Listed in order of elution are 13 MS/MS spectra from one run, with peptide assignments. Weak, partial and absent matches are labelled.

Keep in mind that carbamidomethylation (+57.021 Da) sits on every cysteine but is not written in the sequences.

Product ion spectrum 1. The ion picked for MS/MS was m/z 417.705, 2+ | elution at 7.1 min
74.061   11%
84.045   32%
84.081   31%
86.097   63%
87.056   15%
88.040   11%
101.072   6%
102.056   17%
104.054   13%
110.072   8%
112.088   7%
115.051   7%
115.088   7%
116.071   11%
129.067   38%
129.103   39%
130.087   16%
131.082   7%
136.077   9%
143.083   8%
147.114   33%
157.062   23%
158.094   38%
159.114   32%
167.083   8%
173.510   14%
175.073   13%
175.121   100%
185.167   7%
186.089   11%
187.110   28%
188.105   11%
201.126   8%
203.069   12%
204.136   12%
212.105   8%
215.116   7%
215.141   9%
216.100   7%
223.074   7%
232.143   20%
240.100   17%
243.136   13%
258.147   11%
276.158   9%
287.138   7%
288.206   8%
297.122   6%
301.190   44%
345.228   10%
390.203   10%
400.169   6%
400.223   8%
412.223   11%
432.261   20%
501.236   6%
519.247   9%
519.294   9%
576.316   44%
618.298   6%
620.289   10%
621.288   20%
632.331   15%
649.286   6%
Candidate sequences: unassigned

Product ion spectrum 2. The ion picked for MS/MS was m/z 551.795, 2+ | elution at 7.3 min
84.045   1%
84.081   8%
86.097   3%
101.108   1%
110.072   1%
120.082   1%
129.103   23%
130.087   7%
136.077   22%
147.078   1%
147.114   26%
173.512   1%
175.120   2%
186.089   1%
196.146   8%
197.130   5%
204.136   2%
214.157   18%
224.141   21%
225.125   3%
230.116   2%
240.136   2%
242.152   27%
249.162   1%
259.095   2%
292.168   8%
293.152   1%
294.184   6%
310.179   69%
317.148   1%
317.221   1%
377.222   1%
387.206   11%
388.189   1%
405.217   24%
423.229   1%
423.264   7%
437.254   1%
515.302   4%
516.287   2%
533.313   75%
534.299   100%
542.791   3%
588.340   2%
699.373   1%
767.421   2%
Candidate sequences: {"KEQEEQALK": 0.45}
Explained peaks: 84.05 -> imm. E-H2O | 84.08 -> imm. K-NH3 | 86.10 -> imm. L/I | 101.11 -> a(1) | 129.10 -> y(1)-H2O | 130.09 -> y(1)-NH3 | 147.11 -> y(1) | 240.14 -> b(2)-H2O | 423.23 -> y(7)++ | 542.79 -> precursor-H2O++ | 588.34 -> y(5) | 699.37 -> y(6)-H2O

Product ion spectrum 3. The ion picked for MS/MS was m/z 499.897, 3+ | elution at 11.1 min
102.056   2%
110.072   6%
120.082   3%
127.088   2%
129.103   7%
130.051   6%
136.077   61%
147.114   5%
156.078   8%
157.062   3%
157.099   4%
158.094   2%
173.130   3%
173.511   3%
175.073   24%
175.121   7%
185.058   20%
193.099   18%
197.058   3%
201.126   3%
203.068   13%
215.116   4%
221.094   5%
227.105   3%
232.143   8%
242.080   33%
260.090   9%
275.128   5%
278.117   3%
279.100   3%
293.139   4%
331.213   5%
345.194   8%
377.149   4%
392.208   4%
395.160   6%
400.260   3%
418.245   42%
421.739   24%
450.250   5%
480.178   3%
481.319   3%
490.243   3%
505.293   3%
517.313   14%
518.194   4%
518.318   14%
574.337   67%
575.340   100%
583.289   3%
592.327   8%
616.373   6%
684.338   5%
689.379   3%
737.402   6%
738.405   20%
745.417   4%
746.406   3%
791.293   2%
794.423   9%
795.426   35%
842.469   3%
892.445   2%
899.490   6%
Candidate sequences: {"QEYDESGPSIVHH": 0.95}
Molecular formula: C64H92N18O24
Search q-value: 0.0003
Specificity: one end was not made by the enzyme
Explained peaks: 102.06 -> imm. E | 110.07 -> imm. H | 136.08 -> imm. Y | 156.08 -> y(1) | 275.13 -> y(2)-H2O | 293.14 -> y(2) | 345.19 -> y(6)++ | 392.21 -> y(3) | 505.29 -> y(4) | 518.19 -> b(4)-H2O | 592.33 -> y(5) | 689.38 -> y(6) | 746.41 -> y(7) | 791.29 -> b(7)-H2O

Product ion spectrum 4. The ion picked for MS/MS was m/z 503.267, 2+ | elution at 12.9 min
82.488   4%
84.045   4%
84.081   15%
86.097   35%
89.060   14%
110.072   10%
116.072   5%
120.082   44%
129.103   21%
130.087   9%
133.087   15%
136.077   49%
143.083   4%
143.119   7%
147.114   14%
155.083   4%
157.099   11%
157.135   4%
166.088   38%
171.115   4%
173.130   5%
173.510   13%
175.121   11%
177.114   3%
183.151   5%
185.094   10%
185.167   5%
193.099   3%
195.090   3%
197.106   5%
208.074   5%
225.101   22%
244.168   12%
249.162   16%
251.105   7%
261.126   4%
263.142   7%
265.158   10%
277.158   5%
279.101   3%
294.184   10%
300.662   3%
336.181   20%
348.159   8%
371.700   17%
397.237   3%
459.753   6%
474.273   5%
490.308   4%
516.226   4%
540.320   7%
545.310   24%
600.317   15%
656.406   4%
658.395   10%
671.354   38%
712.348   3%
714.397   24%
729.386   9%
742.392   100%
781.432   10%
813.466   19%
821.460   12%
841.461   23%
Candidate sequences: {"SHGFSPVFK": 0.70}
Explained peaks: 84.08 -> imm. K-NH3 | 110.07 -> imm. H | 120.08 -> imm. F | 129.10 -> y(1)-H2O | 130.09 -> y(1)-NH3 | 147.11 -> y(1) | 197.11 -> a(2) | 225.10 -> b(2) | 277.16 -> y(2)-NH3 | 294.18 -> y(2) | 459.75 -> y(8)++ | 490.31 -> y(4) | 516.23 -> b(5) | 712.35 -> b(7) | 781.43 -> y(7)

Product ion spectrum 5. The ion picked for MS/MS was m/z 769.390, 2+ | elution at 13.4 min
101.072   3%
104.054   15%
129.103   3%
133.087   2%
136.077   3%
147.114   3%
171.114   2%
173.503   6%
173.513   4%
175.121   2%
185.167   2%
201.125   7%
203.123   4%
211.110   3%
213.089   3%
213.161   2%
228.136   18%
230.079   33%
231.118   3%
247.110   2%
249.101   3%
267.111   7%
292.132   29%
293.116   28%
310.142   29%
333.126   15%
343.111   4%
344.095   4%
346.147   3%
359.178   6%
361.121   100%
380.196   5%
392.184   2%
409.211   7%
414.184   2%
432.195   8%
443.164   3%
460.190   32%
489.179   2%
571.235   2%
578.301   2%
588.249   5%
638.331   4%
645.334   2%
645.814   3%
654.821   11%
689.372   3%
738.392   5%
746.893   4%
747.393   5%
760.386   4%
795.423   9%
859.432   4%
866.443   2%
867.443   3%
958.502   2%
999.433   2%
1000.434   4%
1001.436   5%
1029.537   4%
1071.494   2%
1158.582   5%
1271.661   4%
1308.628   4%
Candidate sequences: {"EHLEAVVDQDVQR": 0.90}
Molecular formula: C64H104N20O24
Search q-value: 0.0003
Specificity: one end was not made by the enzyme
Explained peaks: 101.07 -> imm. Q | 175.12 -> y(1) | 249.10 -> b(2)-H2O | 267.11 -> b(2) | 380.20 -> b(3) | 645.33 -> y(5) | 760.39 -> precursor-H2O++ | 859.43 -> y(7) | 958.50 -> y(8) | 1029.54 -> y(9) | 1158.58 -> y(10) | 1271.66 -> y(11)

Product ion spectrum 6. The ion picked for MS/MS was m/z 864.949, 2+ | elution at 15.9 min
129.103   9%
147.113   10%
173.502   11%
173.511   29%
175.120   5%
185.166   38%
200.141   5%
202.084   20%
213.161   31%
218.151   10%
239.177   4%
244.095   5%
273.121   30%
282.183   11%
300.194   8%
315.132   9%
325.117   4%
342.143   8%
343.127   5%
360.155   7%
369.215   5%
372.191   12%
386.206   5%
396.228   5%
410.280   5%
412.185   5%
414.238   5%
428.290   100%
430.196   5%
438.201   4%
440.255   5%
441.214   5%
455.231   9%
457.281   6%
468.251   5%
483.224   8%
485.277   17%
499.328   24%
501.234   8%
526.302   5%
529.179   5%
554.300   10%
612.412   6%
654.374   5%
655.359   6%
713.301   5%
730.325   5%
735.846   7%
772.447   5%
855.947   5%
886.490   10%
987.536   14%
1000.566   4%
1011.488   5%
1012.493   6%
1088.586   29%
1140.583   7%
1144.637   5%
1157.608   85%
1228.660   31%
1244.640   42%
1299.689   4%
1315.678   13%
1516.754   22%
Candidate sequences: {"APSSSAPMFVVGVNHTK": 0.85}
Molecular formula: C76H121N21O23S
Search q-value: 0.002
Specificity: one end was not made by the enzyme
Explained peaks: 129.10 -> y(1)-H2O | 147.11 -> y(1) | 412.19 -> b(5)-H2O | 430.20 -> b(5) | 483.22 -> b(6)-H2O | 501.23 -> b(6) | 655.36 -> y(6) | 855.95 -> precursor-H2O++ | 1000.57 -> y(9) | 1228.66 -> y(11) | 1299.69 -> y(12)

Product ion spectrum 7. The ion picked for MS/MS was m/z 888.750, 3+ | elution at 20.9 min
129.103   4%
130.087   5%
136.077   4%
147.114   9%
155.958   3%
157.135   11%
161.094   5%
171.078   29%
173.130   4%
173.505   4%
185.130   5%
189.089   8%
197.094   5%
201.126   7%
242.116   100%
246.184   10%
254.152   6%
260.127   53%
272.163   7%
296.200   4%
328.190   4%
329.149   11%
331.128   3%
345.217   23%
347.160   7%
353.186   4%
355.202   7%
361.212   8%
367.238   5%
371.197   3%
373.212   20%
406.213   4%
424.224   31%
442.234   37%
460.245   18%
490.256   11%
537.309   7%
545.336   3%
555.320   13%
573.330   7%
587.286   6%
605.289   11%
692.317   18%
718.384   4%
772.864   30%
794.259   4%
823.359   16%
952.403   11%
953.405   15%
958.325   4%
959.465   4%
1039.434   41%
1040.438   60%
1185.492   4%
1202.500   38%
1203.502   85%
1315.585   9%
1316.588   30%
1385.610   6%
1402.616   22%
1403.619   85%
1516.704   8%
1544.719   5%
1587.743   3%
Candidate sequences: none found

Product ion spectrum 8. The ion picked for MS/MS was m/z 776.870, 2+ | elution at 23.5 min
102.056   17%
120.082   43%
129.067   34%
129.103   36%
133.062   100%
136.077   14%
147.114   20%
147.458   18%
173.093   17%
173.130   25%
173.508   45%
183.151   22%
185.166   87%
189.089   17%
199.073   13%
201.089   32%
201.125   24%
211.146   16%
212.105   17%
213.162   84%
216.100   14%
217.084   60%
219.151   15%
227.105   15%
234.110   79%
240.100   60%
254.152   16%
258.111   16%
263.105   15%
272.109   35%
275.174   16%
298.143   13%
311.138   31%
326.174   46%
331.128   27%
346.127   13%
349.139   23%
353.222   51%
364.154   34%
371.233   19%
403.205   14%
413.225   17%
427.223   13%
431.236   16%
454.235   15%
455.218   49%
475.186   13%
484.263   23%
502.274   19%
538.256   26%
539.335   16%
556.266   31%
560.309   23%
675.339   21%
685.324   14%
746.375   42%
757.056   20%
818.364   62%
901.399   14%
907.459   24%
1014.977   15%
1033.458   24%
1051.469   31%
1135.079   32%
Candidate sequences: {"LVMSAPIDETFDTN": 0.90}
Molecular formula: C67H105N15O25S
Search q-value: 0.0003
Specificity: one end was not made by the enzyme
Explained peaks: 102.06 -> imm. E | 120.08 -> imm. F | 133.06 -> y(1) | 185.17 -> a(2) | 213.16 -> b(2) | 216.10 -> y(2)-H2O | 217.08 -> y(2)-NH3 | 234.11 -> y(2) | 326.17 -> PID internal | 331.13 -> y(3)-H2O | 346.13 -> DET internal | 349.14 -> y(3) | 364.15 -> TFD internal | 413.23 -> b(4)-H2O | 431.24 -> b(4) | 455.22 -> PIDE internal | 484.26 -> b(5)-H2O | 502.27 -> b(5) | 556.27 -> PIDET internal | 1033.46 -> y(9)-H2O | 1051.47 -> y(9)

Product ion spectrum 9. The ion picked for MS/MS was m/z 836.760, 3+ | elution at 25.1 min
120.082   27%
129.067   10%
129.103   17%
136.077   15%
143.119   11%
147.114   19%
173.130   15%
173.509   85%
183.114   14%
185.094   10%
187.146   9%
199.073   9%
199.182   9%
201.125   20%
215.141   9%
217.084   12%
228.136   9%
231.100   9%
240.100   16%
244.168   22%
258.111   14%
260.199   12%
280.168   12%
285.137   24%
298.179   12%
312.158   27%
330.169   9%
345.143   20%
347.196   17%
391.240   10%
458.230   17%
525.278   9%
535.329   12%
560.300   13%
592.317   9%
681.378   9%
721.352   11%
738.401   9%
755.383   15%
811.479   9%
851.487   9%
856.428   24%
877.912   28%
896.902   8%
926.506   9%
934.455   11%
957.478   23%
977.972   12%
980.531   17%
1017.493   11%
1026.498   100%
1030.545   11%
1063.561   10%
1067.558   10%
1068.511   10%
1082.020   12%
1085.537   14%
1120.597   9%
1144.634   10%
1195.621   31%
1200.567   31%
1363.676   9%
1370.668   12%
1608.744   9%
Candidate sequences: {"FHPSVLGLESAGIDQTTYNSIMK": 0.99}
Molecular formula: C111H174N28O36S
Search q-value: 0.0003
Specificity: one end was not made by the enzyme
Explained peaks: 120.08 -> imm. F | 129.10 -> y(1)-H2O | 136.08 -> imm. Y | 147.11 -> y(1) | 285.14 -> b(2) | 312.16 -> LES-H2O internal | 330.17 -> LES internal | 345.14 -> DQT internal | 391.24 -> y(3) | 458.23 -> IDQT internal | 525.28 -> b(10)-H2O++ | 592.32 -> y(5) | 681.38 -> b(6) | 721.35 -> y(13)++ | 738.40 -> b(7) | 755.38 -> y(6) | 851.49 -> b(8) | 856.43 -> y(7) | 957.48 -> y(8) | 980.53 -> b(9) | 1067.56 -> b(10) | 1068.51 -> y(9)-NH3 | 1085.54 -> y(9) | 1120.60 -> b(11)-H2O | 1195.62 -> b(12) | 1200.57 -> y(10) | 1370.67 -> y(12)

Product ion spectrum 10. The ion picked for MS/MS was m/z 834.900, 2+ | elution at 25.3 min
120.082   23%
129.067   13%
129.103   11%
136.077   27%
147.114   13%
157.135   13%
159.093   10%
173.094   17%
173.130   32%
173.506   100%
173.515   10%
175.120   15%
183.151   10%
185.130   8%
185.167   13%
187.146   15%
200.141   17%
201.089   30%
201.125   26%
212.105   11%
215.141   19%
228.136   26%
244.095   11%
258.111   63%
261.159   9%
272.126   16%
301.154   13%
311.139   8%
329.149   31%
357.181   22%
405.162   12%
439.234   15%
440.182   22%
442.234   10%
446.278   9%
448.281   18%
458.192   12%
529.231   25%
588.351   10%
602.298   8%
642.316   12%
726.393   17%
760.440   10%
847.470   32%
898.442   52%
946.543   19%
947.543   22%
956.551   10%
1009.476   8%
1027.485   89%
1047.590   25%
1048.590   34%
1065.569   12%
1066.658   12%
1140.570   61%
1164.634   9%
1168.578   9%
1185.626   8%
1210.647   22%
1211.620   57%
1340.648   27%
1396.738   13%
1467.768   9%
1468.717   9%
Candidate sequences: {"AEGAEAIEGDFMSTLK": 0.99}
Molecular formula: C71H113N17O27S
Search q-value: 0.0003
Specificity: one end was not made by the enzyme
Explained peaks: 120.08 -> imm. F | 129.07 -> GA internal | 129.10 -> y(1)-H2O | 147.11 -> y(1) | 157.14 -> AI-CO internal | 173.09 -> a(2) | 185.13 -> AI internal | 187.15 -> TL-CO internal | 201.09 -> b(2) | 215.14 -> TL internal | 258.11 -> b(3) | 272.13 -> AEA internal | 301.15 -> a(4) | 311.14 -> b(4)-H2O | 329.15 -> b(4) | 440.18 -> b(5)-H2O | 448.28 -> y(4) | 458.19 -> b(5) | 529.23 -> b(6) | 642.32 -> b(7) | 726.39 -> y(6) | 898.44 -> y(8) | 1009.48 -> y(9)-H2O | 1027.49 -> y(9) | 1140.57 -> y(10) | 1340.65 -> y(12) | 1468.72 -> y(14)

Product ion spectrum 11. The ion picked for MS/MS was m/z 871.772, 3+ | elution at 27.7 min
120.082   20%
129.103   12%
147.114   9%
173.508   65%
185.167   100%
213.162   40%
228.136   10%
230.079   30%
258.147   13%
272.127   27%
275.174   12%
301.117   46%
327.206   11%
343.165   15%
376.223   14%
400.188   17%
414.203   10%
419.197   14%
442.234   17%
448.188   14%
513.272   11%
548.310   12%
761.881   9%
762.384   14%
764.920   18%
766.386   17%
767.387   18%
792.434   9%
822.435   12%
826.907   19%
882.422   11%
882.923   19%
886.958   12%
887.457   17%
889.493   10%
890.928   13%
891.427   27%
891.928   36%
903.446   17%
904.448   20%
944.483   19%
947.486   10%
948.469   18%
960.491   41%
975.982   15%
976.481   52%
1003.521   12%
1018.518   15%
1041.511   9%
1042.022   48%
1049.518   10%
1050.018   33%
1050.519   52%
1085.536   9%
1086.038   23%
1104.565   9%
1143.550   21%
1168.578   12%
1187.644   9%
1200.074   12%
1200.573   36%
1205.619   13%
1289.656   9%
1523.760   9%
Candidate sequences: no confident match

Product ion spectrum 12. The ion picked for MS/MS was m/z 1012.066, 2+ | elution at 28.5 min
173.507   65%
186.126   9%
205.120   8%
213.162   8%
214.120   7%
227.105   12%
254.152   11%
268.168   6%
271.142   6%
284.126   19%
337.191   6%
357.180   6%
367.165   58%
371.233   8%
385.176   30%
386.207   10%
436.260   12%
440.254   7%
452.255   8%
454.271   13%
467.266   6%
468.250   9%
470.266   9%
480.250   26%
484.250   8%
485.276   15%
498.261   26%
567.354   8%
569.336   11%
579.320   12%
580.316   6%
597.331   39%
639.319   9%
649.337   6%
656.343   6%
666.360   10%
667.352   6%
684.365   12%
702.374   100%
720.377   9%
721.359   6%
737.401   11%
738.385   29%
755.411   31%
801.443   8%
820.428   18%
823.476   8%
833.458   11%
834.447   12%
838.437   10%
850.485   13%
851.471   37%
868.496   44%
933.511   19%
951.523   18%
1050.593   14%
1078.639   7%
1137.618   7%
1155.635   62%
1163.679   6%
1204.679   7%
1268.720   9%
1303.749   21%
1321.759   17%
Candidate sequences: {"ASLNVGNVLPLGSVPEGTIVS": 0.90}
Molecular formula: C89H151N23O30
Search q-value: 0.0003
Specificity: one end was not made by the enzyme
Explained peaks: 186.13 -> NV-CO internal | 205.12 -> y(2) | 213.16 -> VL internal | 214.12 -> NV internal | 227.11 -> PE internal | 254.15 -> b(3)-H2O | 268.17 -> PLG internal | 271.14 -> NVG internal | 284.13 -> PEG internal | 371.23 -> GTIV internal | 385.18 -> PEGT internal | 386.21 -> b(4) | 454.27 -> PLGSV internal | 467.27 -> b(5)-H2O | 468.25 -> b(5)-NH3 | 485.28 -> b(5) | 498.26 -> PEGTI internal | 597.33 -> PEGTIV internal | 639.32 -> b(7)-NH3 | 656.34 -> b(7) | 684.37 -> y(7)-H2O | 702.37 -> y(7) | 737.40 -> b(8)-H2O | 738.39 -> b(8)-NH3 | 755.41 -> b(8) | 801.44 -> y(8) | 850.49 -> b(9)-H2O | 851.47 -> b(9)-NH3 | 868.50 -> b(9) | 1078.64 -> b(11) | 1137.62 -> y(12)-H2O | 1155.64 -> y(12) | 1204.68 -> b(13)-H2O | 1268.72 -> y(13) | 1303.75 -> b(14)-H2O | 1321.76 -> b(14)

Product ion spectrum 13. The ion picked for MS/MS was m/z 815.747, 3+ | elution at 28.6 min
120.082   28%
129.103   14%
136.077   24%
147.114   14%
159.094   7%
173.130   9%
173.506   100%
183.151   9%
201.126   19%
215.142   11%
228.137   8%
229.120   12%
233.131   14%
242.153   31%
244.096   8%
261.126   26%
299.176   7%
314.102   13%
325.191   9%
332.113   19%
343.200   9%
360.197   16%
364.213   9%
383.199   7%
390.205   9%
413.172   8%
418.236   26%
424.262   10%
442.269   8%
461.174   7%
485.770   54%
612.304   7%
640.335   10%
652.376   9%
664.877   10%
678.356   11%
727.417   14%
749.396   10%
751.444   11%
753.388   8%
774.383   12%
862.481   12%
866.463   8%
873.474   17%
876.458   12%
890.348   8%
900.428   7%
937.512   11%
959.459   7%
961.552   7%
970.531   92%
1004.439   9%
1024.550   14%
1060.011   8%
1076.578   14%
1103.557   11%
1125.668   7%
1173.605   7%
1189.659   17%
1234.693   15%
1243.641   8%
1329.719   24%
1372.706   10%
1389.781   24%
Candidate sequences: {"DDTVSEDQILPYVPGLDVVNEK": 0.90}
Molecular formula: C107H169N25O40
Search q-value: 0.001
Specificity: one end was not made by the enzyme
Explained peaks: 129.10 -> y(1)-H2O | 136.08 -> imm. Y | 147.11 -> y(1) | 314.10 -> b(3)-H2O | 332.11 -> b(3) | 360.20 -> PYV internal | 383.20 -> PGLD internal | 390.21 -> y(3) | 413.17 -> b(4)-H2O | 485.77 -> y(9)++ | 873.47 -> y(8) | 890.35 -> b(8) | 970.53 -> y(9) | 1329.72 -> y(12)

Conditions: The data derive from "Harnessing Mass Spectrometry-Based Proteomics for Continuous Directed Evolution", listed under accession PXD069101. Source organism: Saccharomyces cerevisiae. Experimental condition: method: nano C18 LC, Orbitrap Fusion DDA, label-free. Proteolysis was carried out with trypsin. Fragmentation method: HCD.